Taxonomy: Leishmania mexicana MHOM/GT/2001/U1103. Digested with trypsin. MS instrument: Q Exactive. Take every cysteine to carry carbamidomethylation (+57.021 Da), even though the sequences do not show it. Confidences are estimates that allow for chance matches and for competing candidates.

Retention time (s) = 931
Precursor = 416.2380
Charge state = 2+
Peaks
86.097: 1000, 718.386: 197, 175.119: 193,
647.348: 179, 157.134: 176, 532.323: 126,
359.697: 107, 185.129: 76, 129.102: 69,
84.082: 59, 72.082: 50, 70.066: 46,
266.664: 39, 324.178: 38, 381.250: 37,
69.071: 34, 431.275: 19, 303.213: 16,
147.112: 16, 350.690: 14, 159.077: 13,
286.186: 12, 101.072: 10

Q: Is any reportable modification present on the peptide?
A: No, none.

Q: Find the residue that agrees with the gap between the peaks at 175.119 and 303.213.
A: The gap comes to 128.094. The residue that fits is lysine (K), residue mass 128.095.

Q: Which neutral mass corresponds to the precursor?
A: By the relation M = (m/z − 1.00728) × 2, M is 830.461 Da.

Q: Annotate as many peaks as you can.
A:
175.119,y1
303.213,y2
431.275,y3
532.323,y4
266.664,y4 2+
647.348,y5
324.178,y5 2+
718.386,y6
359.697,y6 2+
185.129,b2
286.186,y2-NH3
350.690,y6-H2O 2+
157.134,a2
84.082,imm K-NH3
86.097,imm L/I
101.072,imm Q

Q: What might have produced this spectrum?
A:
#1 IADTQKR, probability 0.99